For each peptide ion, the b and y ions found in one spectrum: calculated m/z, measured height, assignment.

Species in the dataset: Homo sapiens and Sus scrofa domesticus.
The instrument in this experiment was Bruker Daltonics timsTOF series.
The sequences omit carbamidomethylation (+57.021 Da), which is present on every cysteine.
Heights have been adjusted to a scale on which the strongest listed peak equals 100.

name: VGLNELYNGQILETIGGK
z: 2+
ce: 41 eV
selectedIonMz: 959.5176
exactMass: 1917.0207
mz: [384.2242, 475.2875, 513.2667, 626.3508, 717.4141, 789.4141, 960.4785, 1015.5782, 1129.6212, 1292.6844, 1534.8112]
abundance: [70, 84, 100, 60, 23, 11, 49, 44, 40, 19, 20]
ann: ["b4+", "y5+", "b5+", "b6+", "y7+", "b7+", "b9+", "y10+", "y11+", "y12+", "y14+"]

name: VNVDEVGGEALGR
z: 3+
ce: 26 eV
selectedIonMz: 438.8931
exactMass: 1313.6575
mz: [214.1186, 232.1404, 273.1557, 313.1870, 345.2245, 416.2616, 428.2140, 545.3042, 557.2566, 602.3256, 656.3250, 659.3471, 713.3464, 758.4155, 770.3679, 887.4581, 899.4105, 1002.4850]
abundance: [13, 20, 14, 35, 39, 76, 22, 36, 16, 70, 7, 100, 15, 13, 8, 9, 4, 9]
ann: ["b2+", "y2+", "y5++", "b3+", "y3+", "y4+", "b4+", "y5+", "b5+", "y6+", "b6+", "y7+", "b7+", "y8+", "b8+", "y9+", "b9+", "y10+"]

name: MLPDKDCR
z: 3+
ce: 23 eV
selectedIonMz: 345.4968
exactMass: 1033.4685
mz: [335.1496, 395.6793, 450.1765, 452.2213, 457.2115, 578.2715, 693.2985]
abundance: [70, 67, 67, 52, 45, 88, 100]
ann: ["y2+", "y6++", "y3+", "y7++", "b4+", "y4+", "y5+"]

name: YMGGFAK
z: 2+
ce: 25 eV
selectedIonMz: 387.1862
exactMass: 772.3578
mz: [218.1499, 295.1111, 422.2398, 479.2613, 610.3018]
abundance: [30, 24, 48, 40, 100]
ann: ["y2+", "b2+", "y4+", "y5+", "y6+"]

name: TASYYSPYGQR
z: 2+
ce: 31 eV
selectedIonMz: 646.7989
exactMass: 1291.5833
mz: [260.1241, 360.1990, 423.1874, 586.2507, 620.3151, 673.2828, 707.3471, 870.4105, 933.3989, 1033.4738, 1120.5059]
abundance: [38, 40, 41, 40, 87, 37, 100, 59, 26, 31, 26]
ann: ["b3+", "y3+", "b4+", "b5+", "y5+", "b6+", "y6+", "y7+", "b8+", "y8+", "y9+"]

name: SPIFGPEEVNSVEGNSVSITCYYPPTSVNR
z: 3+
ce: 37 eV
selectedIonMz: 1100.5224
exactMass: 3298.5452
mz: [289.1619, 385.7114, 388.2303, 445.2445, 502.2660, 628.7900, 673.3628, 679.3139, 728.3614, 770.4155, 929.4436, 956.4724, 1022.4756, 1256.6157, 1357.6205]
abundance: [74, 80, 8, 64, 44, 61, 23, 100, 24, 96, 8, 70, 21, 55, 42]
ann: ["y2+", "y7++", "y3+", "b4+", "b5+", "y10++", "y6+", "y11++", "b7+", "y7+", "y16++", "b9+", "y18++", "b12+", "y11+"]